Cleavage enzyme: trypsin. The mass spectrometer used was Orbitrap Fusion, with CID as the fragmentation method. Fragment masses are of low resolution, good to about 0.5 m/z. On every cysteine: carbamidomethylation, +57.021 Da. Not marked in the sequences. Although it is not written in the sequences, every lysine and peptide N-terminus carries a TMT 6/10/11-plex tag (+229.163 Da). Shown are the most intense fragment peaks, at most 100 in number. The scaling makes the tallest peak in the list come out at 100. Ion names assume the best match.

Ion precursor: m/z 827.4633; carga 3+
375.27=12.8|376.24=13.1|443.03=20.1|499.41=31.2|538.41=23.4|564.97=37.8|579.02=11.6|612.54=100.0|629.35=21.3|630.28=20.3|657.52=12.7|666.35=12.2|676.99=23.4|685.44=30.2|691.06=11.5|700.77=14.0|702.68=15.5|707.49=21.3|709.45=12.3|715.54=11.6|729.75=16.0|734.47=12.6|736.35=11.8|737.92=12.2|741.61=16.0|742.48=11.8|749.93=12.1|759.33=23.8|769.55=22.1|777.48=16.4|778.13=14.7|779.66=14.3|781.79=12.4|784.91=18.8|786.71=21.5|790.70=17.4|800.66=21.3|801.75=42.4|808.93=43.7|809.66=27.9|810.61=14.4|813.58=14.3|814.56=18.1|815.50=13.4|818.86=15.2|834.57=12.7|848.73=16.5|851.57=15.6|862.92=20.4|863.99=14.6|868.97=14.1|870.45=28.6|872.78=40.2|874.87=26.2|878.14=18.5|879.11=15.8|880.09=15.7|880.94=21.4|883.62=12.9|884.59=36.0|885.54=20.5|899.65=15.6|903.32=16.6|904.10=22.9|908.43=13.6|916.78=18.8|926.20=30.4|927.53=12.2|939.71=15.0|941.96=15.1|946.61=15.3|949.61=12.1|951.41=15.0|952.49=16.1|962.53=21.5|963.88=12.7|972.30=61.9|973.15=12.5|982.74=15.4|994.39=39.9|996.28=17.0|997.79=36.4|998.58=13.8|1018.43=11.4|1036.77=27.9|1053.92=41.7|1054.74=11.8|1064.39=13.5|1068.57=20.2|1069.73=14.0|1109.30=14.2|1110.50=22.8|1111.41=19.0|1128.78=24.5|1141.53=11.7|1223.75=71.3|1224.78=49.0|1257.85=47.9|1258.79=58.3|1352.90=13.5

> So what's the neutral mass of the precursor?
Multiplying (m/z − 1.00728) by 3 gives a neutral mass of 2479.368 Da.

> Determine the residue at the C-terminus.
Arginine [R].

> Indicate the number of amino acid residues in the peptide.
Its length is 19 residues.

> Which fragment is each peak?
375.27  y3+
499.41  b7++
538.41  y4+
612.54  y10++
657.52  b4+
676.99  y11++
685.44  y5+
778.13  b12++
813.58  y6+
834.57  b13++
884.59  b6+
885.54  b6+ iso1
972.30  b15++
997.79  b7+
1053.92  b16++
1110.50  b17++
1128.78  b8+
1223.75  y10+
1224.78  y10+ iso1
1257.85  b9+

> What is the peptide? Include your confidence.
ISNLLNIMEPSLLQFYISR (0.99)

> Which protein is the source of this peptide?
Ubiquitin carboxyl-terminal hydrolase 33 (USP33, Q8TEY7), residues 726 to 744.

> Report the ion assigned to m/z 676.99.
The annotation at m/z 676.99 is y11++, which stands for the last 11 residues (EPSLLQFYISR), charge 2+.

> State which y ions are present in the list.
y3, y4, y5, y6, y10 and y11.